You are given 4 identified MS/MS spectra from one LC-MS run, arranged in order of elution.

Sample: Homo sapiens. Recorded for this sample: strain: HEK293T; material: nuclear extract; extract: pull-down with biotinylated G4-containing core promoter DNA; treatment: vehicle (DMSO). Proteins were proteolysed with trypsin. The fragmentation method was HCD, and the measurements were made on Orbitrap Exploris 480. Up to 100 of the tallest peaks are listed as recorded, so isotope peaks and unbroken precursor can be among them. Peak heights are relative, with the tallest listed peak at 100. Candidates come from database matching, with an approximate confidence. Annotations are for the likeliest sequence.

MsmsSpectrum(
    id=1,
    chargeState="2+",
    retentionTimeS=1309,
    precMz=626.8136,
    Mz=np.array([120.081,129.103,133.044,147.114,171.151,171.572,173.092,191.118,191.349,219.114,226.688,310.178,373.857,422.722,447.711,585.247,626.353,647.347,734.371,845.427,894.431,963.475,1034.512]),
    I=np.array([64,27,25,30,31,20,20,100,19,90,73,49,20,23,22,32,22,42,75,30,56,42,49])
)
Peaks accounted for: immonium F 120.08, y1-H2O 129.10, y1 147.11, int(AT) 173.09, a2 191.12, b2 219.11, y8-H2O²⁺ 422.72, y6 647.35, y7 734.37, y9 963.48, y10 1034.51
Top hit: AFATQSGSQDLK 90%
Molecular formula: C53H85N15O20 | Calculated monoisotopic mass: 1251.6095 Da | Precursor mass error: +2.5 ppm | Intensity explained: 59% | Organism: Homo sapiens

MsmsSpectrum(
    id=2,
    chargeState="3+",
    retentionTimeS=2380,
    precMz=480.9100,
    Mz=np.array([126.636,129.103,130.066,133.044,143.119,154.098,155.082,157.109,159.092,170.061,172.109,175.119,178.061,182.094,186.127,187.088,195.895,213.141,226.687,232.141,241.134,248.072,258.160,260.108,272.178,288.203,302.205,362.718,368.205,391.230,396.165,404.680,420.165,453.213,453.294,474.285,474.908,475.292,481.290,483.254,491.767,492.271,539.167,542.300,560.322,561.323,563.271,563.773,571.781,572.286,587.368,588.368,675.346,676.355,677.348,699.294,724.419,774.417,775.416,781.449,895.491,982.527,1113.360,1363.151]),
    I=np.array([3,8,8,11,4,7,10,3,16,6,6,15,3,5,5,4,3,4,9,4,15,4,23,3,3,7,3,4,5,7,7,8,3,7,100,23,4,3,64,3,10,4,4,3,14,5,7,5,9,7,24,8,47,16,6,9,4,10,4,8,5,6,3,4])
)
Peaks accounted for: immonium C(cam) 133.04, y1-H2O 157.11, immonium W 159.09, a2 172.11, y1 175.12, b2-H2O 182.09, y2 288.20, y5²⁺ 362.72, y6²⁺ 391.23, int(SNGH) 396.17, y3 474.29, prec-H2O³⁺ 474.91, y3 13C 475.29, y8-NH3²⁺ 483.25, y8²⁺ 491.77, y8²⁺ 13C 492.27, y9-NH3²⁺ 563.27, y9-NH3²⁺ 13C 563.77, y9²⁺ 571.78, y9²⁺ 13C 572.29, y4 587.37, y4 13C 588.37, b7-H2O 699.29, y6 781.45, y7 895.49, y8 982.53
Top hit: QAVC(cam)SNGHIWLR 99%
Molecular formula: C62H97N21O17S | Calculated monoisotopic mass: 1439.7092 Da | Precursor mass error: -0.7 ppm | Intensity explained: 33% | Organism: Homo sapiens

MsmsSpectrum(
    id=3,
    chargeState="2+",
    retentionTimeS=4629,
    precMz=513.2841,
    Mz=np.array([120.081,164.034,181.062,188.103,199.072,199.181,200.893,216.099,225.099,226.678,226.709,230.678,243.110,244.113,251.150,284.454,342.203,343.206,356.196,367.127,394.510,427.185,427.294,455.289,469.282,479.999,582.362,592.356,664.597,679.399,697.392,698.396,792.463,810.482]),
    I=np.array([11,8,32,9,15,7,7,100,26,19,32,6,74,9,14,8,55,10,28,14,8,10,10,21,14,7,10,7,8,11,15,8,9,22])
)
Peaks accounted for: a2 188.10, b2-NH3 199.07, b2 216.10, y5-H2O 592.36, y6 697.39, y6 13C 698.40, y7-H2O 792.46, y7 810.48
Top hit: SQLSKYTAK 90%
Molecular formula: C45H76N12O15 | Calculated monoisotopic mass: 1024.5553 Da | Precursor mass error: -1.6 ppm | Intensity explained: 29% | Organism: Homo sapiens

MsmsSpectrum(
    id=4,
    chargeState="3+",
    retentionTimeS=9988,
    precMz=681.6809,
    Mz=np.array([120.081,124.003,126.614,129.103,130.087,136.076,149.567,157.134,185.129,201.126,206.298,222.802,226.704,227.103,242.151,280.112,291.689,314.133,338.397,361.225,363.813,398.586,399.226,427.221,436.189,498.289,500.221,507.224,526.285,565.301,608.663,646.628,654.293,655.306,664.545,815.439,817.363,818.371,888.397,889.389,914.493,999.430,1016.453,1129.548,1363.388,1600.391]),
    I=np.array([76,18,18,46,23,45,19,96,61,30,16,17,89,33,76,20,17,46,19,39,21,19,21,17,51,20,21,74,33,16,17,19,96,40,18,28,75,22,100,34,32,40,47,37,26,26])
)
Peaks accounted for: immonium F 120.08, y1-H2O 129.10, y1-NH3 130.09, immonium Y 136.08, a2 157.13, b2 185.13, int(SL) 201.13, int(PE) 227.10, b3 242.15, int(PESL) 427.22, y3 436.19, y8-NH3²⁺ 500.22, y4 507.22, y5 654.29, b8 815.44, y6 817.36, y6 13C 818.37, y7 888.40, b9 914.49, y8-NH3 999.43, y8 1016.45, y9 1129.55
Top hit: ALGFPESLVIQAYFAC(cam)EK 99%
Molecular formula: C95H143N21O27S | Calculated monoisotopic mass: 2042.0183 Da | Precursor mass error: +1.3 ppm | Intensity explained: 64% | Organism: Homo sapiens